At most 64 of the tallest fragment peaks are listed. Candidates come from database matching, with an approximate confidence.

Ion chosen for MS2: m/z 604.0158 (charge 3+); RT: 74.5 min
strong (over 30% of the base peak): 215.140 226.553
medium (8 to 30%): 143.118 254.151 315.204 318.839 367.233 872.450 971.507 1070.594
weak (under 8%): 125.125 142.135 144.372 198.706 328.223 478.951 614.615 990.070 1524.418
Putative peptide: ELGITLLVVDAQDKPAK (fairly confident)
Molecular formula: C81H140N20O26 | Precursor mass error: +0.4 ppm | Explained intensity: 35% | Backbone bonds with an ion: 4 of 16 | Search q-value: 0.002 | Residues whose order the peaks leave open: E1-L7, D10-K14, P15-K17
Peak assignments:
m/z 315.204: y3
m/z 872.450: y8
m/z 971.507: y9
m/z 1070.594: y10
m/z 215.140: a2
m/z 328.223: internal-ITL

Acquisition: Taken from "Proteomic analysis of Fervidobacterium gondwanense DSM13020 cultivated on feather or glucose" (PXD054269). This one is from Fervidobacterium gondwanense DSM 13020. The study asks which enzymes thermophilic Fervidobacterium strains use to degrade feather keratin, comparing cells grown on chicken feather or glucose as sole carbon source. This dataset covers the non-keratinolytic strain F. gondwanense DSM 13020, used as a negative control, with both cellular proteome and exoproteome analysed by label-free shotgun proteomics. Sample details: strain: DSM 13020; genome: CP126501. The proteins had been digested by trypsin. The instrument was Orbitrap Exploris 480.